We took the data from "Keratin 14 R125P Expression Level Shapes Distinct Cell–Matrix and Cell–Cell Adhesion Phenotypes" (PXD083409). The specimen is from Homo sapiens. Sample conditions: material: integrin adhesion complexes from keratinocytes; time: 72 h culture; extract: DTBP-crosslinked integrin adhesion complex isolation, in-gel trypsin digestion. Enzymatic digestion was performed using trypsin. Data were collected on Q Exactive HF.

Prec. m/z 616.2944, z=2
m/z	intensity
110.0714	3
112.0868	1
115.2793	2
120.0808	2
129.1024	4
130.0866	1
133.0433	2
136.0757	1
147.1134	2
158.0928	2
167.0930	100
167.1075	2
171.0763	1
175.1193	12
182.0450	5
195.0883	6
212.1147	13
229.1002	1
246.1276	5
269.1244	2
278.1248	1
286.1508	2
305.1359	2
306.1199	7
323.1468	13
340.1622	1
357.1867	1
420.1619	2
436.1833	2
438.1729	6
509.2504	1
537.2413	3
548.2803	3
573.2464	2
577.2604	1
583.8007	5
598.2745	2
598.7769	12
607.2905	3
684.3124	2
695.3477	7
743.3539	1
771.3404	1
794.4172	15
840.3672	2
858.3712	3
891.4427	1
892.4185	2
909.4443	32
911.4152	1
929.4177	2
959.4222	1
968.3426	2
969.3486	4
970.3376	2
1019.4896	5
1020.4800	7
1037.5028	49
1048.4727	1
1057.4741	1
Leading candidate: H[Carbamidomethyl]QDVFSSAQR
Estimated confidence: 0.85
PTMs: carbamidomethylation on H1
Monoisotopic mass: 1230.5741 Da
Matched intensity: 77%
Backbone bonds with an ion: 9 of 9
From protein: Laminin subunit gamma-2 (LAMC2, Q13753)
Taxon: Homo sapiens
Observed mass: 1230.574 Da
Interpreted peaks:
175.12,y1
548.28,y5
695.35,y6
794.42,y7
909.44,y8
1037.50,y9
323.15,b2
438.17,b3
537.24,b4
684.31,b5
771.34,b6
858.37,b7
929.42,b8
1057.47,b9
158.09,y1-NH3
286.15,y2-NH3
357.19,y3-NH3
891.44,y8-H2O
892.42,y8-NH3
1019.49,y9-H2O
1020.48,y9-NH3
305.14,b2-H2O
306.12,b2-NH3
420.16,b3-H2O
840.37,b7-H2O
167.09,a1
509.25,a4
743.35,a6
607.29,parent-H2O++
110.07,imm. H
112.09,imm. R-NH3
120.08,imm. F